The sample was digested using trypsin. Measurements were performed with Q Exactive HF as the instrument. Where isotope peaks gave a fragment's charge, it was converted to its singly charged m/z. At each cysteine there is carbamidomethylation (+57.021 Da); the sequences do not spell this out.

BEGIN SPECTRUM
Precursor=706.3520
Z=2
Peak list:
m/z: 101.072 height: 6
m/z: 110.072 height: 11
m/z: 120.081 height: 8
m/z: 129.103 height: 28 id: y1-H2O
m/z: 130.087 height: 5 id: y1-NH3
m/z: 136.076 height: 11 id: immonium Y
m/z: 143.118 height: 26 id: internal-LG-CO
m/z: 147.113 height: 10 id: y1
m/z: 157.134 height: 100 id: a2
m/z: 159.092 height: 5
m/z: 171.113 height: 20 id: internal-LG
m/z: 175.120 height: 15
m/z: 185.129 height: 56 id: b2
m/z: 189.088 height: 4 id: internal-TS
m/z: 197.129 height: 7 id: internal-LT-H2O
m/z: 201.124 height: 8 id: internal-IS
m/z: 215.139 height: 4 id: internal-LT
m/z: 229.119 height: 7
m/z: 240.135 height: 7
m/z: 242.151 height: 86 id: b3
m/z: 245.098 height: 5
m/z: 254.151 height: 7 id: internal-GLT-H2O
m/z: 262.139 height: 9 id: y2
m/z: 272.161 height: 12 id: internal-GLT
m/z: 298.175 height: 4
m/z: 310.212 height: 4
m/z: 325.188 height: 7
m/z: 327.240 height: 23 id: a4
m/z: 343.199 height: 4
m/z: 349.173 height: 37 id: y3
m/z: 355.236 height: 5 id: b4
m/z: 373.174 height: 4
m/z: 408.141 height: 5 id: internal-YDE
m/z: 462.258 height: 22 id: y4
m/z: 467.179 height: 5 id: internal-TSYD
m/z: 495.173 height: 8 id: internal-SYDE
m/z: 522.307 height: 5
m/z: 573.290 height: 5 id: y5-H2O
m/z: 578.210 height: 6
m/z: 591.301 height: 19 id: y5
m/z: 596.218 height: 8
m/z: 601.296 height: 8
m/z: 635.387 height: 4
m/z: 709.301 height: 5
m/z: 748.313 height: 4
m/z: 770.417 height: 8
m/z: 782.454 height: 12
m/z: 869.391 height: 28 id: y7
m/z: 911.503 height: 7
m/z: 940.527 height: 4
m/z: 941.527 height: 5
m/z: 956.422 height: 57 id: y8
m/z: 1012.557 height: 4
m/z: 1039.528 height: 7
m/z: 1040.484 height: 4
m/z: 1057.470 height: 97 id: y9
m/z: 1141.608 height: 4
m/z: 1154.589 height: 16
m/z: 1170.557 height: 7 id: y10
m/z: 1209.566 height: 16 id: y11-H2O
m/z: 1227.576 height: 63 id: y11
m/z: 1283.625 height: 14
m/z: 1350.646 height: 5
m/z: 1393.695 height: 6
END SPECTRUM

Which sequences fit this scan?
ALGLTSYDEISDK - 99%

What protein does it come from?
3-octaprenyl-4-hydroxybenzoate carboxy-lyase (ubiD, A0ABY3Z3T3), residues 73 to 85.

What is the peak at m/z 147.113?
Assignment for m/z 147.113: y1, i.e. the last residue (K), charge 1+.